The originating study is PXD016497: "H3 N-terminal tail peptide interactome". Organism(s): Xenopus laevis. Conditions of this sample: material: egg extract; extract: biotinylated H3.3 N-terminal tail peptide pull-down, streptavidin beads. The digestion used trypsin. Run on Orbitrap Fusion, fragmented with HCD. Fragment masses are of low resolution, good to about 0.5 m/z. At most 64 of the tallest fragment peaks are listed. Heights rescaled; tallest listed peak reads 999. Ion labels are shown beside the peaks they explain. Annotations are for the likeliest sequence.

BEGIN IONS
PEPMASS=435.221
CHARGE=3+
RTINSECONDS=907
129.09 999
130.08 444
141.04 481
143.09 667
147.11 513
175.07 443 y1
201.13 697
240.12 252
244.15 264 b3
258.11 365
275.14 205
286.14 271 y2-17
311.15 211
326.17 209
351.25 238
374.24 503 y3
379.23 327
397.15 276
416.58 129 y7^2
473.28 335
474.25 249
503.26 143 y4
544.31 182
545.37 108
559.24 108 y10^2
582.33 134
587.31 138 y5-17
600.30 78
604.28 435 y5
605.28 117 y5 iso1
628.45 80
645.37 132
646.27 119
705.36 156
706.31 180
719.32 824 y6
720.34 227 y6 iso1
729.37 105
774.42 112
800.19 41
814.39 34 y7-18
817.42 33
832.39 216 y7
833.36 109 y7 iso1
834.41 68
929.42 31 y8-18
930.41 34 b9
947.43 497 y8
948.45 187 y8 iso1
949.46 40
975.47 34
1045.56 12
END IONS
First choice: ADGIDIDTEAKR [99%]
Modifications: none
Monoisotopic mass: 1302.6416 Da
Intensity explained: 37%
Precursor neutral mass: 1302.641 Da
Stretches of unproven order: A1-D2, A10-K11